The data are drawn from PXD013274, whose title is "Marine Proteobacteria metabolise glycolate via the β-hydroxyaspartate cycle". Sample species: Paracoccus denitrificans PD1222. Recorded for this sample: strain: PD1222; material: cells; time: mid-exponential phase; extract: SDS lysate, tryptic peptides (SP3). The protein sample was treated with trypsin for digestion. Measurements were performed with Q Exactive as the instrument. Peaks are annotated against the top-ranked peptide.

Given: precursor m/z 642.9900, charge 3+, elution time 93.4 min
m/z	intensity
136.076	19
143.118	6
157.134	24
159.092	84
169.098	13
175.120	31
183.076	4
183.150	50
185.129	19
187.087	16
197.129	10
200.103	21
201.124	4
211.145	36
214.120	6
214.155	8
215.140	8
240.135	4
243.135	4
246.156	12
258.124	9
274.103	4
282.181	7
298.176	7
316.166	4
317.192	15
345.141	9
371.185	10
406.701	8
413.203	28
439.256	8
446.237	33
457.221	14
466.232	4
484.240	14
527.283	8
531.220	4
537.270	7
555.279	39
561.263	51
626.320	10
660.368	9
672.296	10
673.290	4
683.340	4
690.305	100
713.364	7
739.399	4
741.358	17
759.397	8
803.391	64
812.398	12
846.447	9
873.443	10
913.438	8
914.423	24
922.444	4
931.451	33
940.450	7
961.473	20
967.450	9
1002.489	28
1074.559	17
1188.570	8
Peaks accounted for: [(157.13, "a2"), (159.09, "imm W"), (169.10, "int AP"), (175.12, "y1"), (183.15, "int PI-CO"), (185.13, "b2"), (200.10, "int AQ"), (201.12, "int IS"), (211.15, "int PI"), (215.14, "int IE-CO"), (243.14, "int IE"), (246.16, "y2"), (258.12, "int AW"), (274.10, "int SDA"), (282.18, "b3"), (298.18, "int PIS"), (317.19, "y3"), (345.14, "int SDAA"), (413.20, "int PISD"), (446.24, "y4"), (457.22, "y8-H2O 2+"), (466.23, "y8 2+"), (484.24, "int PISDA"), (555.28, "int PISDAA"), (561.26, "y5"), (672.30, "y6-H2O"), (690.31, "y6"), (739.40, "b8"), (803.39, "y7"), (913.44, "y8-H2O"), (914.42, "y8-NH3"), (931.45, "y8"), (1002.49, "y9"), (1188.57, "y10")]
Possible peptides:
1. LAPISDAAWAQIEDEAAR [near certain]
Mods: none
Elemental formula: C84H131N23O29
Theoretical neutral mass: 1925.9483 Da
Precursor mass error: -0.1 ppm
Intensity explained: 75%
Cleavages seen: 12 of 17
Source protein: Linocin_M18 bacteriocin protein (Pden_4015, A1B987)
Protein positions: 8-25
Protein's organism: Paracoccus denitrificans
Precursor neutral mass: 1925.948 Da